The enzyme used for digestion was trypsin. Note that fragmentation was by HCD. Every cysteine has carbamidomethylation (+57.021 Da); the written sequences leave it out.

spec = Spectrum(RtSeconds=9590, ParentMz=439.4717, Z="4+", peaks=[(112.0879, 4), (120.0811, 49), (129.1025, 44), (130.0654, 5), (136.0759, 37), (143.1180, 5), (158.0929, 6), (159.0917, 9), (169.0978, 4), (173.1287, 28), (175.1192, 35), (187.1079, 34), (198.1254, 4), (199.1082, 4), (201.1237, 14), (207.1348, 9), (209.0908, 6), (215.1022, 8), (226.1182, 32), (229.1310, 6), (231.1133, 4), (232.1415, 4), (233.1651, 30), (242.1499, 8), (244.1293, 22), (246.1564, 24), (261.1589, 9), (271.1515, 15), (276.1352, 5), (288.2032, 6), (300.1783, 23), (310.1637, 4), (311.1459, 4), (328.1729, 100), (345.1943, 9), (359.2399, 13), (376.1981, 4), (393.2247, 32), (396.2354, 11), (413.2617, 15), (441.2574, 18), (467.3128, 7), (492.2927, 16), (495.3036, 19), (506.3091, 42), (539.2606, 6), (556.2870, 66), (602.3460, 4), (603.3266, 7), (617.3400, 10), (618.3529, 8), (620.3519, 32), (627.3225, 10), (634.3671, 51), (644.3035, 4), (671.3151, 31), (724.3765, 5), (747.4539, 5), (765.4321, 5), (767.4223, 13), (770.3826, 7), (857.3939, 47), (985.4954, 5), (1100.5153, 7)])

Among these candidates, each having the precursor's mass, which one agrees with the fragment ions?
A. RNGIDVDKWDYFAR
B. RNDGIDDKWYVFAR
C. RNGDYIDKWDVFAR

RNGIDVDKWDYFAR, candidate A.

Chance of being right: 99%
What each peak is: 112.0879 = imm R-NH3, 120.0811 = imm F, 136.0759 = imm Y, 158.0929 = y1-NH3, 159.0917 = imm W, 175.1192 = y1, 187.1079 = DV-CO internal, 215.1022 = DV internal, 229.1310 = y2-NH3, 244.1293 = DK internal, 246.1564 = y2, 271.1515 = b2, 300.1783 = a3, 310.1637 = b3-H2O, 311.1459 = b3-NH3, 328.1729 = b3, 376.1981 = y3-NH3, 393.2247 = y3, 413.2617 = a4, 441.2574 = b4, 539.2606 = b5-NH3, 556.2870 = b5, 671.3151 = y5, 770.3826 = b7, 857.3939 = y6, 985.4954 = y7, 1100.5153 = y8